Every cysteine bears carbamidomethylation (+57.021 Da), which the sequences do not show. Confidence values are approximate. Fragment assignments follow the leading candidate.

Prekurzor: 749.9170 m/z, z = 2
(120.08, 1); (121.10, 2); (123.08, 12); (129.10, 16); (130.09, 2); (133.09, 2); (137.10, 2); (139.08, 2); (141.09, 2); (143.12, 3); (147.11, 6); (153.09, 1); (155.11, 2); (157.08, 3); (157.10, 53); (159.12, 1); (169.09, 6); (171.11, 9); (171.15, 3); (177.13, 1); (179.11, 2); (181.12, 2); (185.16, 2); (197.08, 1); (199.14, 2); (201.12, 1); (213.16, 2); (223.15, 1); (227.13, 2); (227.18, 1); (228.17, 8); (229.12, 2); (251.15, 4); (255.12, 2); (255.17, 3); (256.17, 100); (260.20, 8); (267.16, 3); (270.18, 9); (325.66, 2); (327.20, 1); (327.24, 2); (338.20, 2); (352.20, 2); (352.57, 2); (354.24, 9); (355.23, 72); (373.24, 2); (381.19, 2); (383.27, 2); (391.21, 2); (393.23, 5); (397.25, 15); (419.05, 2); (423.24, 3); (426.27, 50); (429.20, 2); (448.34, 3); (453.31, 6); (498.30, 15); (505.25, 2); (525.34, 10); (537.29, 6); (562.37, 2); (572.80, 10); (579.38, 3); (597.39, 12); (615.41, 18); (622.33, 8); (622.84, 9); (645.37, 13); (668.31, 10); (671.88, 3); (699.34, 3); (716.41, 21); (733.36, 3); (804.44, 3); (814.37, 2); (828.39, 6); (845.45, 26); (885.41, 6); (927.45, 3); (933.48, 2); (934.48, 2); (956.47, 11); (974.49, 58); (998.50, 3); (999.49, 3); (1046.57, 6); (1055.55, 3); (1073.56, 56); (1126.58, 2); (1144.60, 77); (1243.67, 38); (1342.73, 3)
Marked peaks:
- y1 +K, 147.11
- y2 +I, 260.20
- y3 +H, 397.25
- y4 +T, 498.30
- y5 +F, 645.37
- y6 +A, 716.41
- y7 +E, 845.45
- y7 2+, 423.24
- y8 +E, 974.49
- y9 +V, 1073.56
- y9 2+, 537.29
- y10 +A, 1144.60
- y10 2+, 572.80
- y11 +V, 1243.67
- y11 2+, 622.33
- y12 +V, 1342.73
- y12 2+, 671.88
- b1 +[Carbamyl]-L, 157.10
- b2 +V, 256.17
- b3 +V, 355.23
- b4 +A, 426.27
- b5 +V, 525.34
- y1-NH3, 130.09
- y8-H2O, 956.47
- y9-H2O, 1055.55
- y10-H2O, 1126.58
- a1, 129.10
- a2, 228.17
- a3, 327.24
- int VA-CO, 143.12
- int VA, 171.11
- int VV-CO, 171.15
- int VV, 199.14
- int VE-CO, 201.12
- int VE, 229.12
- int VVA, 270.18
- int THI, 352.20
- int AVEE, 429.20
- imm F, 120.08
- y11 2+ M+1, 622.84
First choice: [Carbamyl]-LVVAVEEAFTHIK
Posterior probability: 99%
Modifications: carbamylation on the N-terminus
Theoretical neutral mass: 1497.8191 Da
Intensity explained: 80%
Bonds covered: 12 of 12
Species: Homo sapiens
Order taken from the database: none

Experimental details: The sample analysed here came from Homo sapiens. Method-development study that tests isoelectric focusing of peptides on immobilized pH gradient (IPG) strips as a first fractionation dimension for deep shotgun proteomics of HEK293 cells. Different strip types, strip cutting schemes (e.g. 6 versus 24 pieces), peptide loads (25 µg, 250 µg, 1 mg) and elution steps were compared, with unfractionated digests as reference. Experimental condition: run type: fraction series; strain: HEK293; material: cells; fraction: 09. Enzyme used for proteolysis: trypsin. Acquired with HCD fragmentation.